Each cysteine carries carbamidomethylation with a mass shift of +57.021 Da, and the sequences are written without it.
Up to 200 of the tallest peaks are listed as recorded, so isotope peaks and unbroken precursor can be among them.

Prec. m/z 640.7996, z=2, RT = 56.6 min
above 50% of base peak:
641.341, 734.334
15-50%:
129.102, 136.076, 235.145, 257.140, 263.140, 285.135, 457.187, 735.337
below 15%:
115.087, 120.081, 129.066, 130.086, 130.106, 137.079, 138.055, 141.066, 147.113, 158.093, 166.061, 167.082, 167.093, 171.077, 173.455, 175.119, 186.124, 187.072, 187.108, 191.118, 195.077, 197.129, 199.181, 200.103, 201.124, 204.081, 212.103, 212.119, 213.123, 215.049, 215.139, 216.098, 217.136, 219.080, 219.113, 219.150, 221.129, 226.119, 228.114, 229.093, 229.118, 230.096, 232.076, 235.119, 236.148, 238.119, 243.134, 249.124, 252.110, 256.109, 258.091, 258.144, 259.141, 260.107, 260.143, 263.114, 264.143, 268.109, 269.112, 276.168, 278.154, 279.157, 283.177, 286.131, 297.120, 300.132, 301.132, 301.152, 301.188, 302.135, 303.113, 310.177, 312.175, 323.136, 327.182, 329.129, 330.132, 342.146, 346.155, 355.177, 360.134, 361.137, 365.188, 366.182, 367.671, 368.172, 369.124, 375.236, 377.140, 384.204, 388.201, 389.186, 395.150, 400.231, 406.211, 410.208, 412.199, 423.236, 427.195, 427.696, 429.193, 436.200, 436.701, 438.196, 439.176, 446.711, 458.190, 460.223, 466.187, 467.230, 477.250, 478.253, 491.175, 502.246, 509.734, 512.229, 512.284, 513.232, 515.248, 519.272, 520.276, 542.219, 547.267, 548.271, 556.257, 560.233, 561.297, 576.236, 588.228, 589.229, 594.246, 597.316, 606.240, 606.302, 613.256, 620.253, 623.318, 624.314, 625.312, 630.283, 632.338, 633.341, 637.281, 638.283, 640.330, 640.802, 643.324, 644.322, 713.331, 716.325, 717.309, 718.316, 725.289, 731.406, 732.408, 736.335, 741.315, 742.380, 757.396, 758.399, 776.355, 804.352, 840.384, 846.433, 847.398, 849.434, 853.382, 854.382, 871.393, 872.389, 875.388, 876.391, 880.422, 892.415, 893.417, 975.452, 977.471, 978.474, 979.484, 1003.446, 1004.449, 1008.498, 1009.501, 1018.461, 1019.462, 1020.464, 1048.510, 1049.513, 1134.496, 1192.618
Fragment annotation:
mz,ion
147.113,y1
278.154,y2
406.211,y3
477.250,y4
637.281,y5
734.334,y6
367.671,y6^2
871.393,y7
436.200,y7^2
1018.461,y8
509.734,y8^2
263.140,b2
410.208,b3
547.267,b4
804.352,b6
875.388,b7
438.196,b7^2
1003.446,b8
1134.496,b9
129.102,y1-18
130.086,y1-17
260.143,y2-18
388.201,y3-18
389.186,y3-17
460.223,y4-17
620.253,y5-17
717.309,y6-17
429.193,b7-18^2
235.145,a2
519.272,a4
776.355,a6
847.398,a7
975.452,a8
640.802,prec^2
200.103,internal AQ
230.096,internal PC-28
235.119,internal HP
257.140,internal FH-28
258.091,internal PC
260.107,internal QM
285.135,internal FH
329.129,internal PCA
360.134,internal CAQ
384.204,internal VFH
395.150,internal HPC
457.187,internal PCAQ
466.187,internal HPCA
491.175,internal CAQM
542.219,internal FHPC
588.228,internal PCAQM
120.081,F immonium
136.076,Y immonium
130.106,y1-18 isotope
137.079,Y immonium isotope
236.148,a2 isotope
258.144,internal FH-28 isotope
264.143,b2 isotope
279.157,y2 isotope
330.132,internal PCA isotope
361.137,internal CAQ isotope
368.172,y6^2 isotope
436.701,y7^2 isotope
458.190,internal PCAQ isotope
478.253,y4 isotope
520.276,a4 isotope
548.271,b4 isotope
589.229,internal PCAQM isotope
638.283,y5 isotope
718.316,y6-17 isotope
735.337,y6 isotope
736.335,y6 2nd isotope
872.389,y7 isotope
876.391,b7 isotope
1004.449,b8 isotope
1019.462,y8 isotope
1020.464,y8 2nd isotope
Interpretation: YVFHPCAQMK
Confidence: 0.99
PTMs: only the fixed ones
Monoisotopic mass: 1279.5842 Da
Precursor error: +0.4 ppm
Backbone bonds with an ion: 8 of 9
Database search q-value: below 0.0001
From protein: Adenosylmethionine-8-amino-7-oxononanoate aminotransferase (bioA, D5RA44)
Neutral mass: 1279.585 Da
Looks chimeric with: ACAMDVAGETVR/2 at m/z 640.29, with y1 175.119, b2 232.076, b3 303.113, y3 375.236, y5 561.297, y6 632.338, y7 731.406, y8 846.433, y9 977.471, y10 1048.510

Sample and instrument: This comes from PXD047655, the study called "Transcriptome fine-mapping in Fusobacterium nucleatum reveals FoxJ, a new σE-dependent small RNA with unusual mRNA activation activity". Species sampled: Fusobacterium nucleatum subsp. nucleatum ATCC 23726. The sample: strain: ATCC 23726; material: cells; genome: NZ_CP028109.1. Protein cleavage by trypsin. Fragmentation: HCD; instrument: Orbitrap Fusion.